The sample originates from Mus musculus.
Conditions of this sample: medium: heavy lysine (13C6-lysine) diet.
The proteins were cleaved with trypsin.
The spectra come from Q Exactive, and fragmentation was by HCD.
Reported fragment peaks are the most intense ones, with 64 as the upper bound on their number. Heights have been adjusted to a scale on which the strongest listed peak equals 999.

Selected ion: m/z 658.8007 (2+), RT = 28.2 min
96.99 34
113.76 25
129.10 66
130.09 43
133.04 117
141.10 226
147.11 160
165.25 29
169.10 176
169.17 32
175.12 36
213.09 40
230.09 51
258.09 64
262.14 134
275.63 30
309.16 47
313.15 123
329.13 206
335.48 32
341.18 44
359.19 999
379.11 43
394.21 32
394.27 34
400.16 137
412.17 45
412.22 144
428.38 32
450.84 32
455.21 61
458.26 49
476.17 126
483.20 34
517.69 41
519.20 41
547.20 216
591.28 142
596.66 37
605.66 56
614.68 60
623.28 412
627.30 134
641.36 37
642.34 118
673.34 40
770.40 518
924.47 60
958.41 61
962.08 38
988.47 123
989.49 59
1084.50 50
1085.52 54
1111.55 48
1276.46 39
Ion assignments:
359.19,y3
770.40,y7
623.28,y11(2+)
141.10,a2
547.20,b5
329.13,b3
169.10,b2
147.11,y1
412.22,internal PSQV
591.28,y11-CH4SO(2+)
400.16,b4
262.14,y2
476.17,internal PC(cam)AM(ox)
313.15,internal PSQ
988.47,y9
133.04,imm C(cam)
129.10,y1-H2O
258.09,internal PC(cam)
958.41,b9
924.47,y9-CH4SO
230.09,internal PC(cam)-CO
1084.50,y10-CH4SO
458.26,y4
341.18,y3-H2O
379.11,internal C(cam)AM(ox)
130.09,y1-NH3
519.20,a5
213.09,internal PD
673.34,y6
483.20,b5-CH4SO
Candidates:
- APC(cam)AM(ox)PSQVPDK 0.99
Calculated mass: 1315.5901 Da
Mass error: -2.4 ppm
Cleavages seen: 10 of 11
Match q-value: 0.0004
From protein: Astrotactin-1 (Astn1, Q61137)
Precursor neutral mass: 1315.587 Da
Residues the ladder does not order: S7-Q8